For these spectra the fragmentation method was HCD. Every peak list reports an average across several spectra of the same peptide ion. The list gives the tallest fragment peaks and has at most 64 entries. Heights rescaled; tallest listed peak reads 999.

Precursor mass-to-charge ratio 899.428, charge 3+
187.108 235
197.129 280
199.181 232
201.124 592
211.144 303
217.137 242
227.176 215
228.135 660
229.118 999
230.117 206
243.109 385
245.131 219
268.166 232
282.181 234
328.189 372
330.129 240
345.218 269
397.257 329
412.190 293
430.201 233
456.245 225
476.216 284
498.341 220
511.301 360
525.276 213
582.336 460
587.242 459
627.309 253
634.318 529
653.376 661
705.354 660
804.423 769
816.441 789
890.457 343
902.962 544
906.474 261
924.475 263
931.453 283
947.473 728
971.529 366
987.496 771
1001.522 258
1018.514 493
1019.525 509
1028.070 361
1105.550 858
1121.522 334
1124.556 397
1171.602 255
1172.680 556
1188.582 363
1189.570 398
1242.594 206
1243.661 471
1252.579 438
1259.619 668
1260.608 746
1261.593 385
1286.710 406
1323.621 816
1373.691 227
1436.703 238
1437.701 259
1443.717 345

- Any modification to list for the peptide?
  Yes, modified as follows: oxidation on M14.

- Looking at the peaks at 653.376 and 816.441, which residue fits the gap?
  Observed difference: 163.065. Matching residue: tyrosine (Y). Residue mass: 163.063.

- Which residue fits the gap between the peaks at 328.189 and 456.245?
  That is a gap of 128.056, so it matches glutamine (Q) (residue mass 128.059).

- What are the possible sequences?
  LDVQFDNVEEAIAM(+15.99)SAMYAANHLK (98%)

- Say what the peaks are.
  397.257 [y3], 511.301 [y4], 582.336 [y5], 653.376 [y6], 816.441 [y7], 947.473 [y8], 1018.514 [y9], 1105.550 [y10], 1252.579 [y11], 1323.621 [y12], 1436.703 [y13], 229.118 [b2], 328.189 [b3], 456.245 [b4], 931.453 [b8], 1188.582 [y11-CH4SO], 1259.619 [y12-CH4SO], 201.124 [a2], 330.129 [int(EEA)], 476.216 [int(FDNV)], 1019.525 [y9 13C], 1189.570 [y11-CH4SO 13C], 1260.608 [y12-CH4SO 13C], 1261.593 [y12-CH4SO 13C2], 1437.701 [y13 13C]

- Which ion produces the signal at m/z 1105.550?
  The ion y10 gives the peak at m/z 1105.550; it corresponds to the last 10 residues (SAMYAANHLK), charge 1+.

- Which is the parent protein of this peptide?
  Pyruvate kinase II (pykA, P21599), residues 354 to 377.

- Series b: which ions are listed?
  b2, b3, b4 and b8.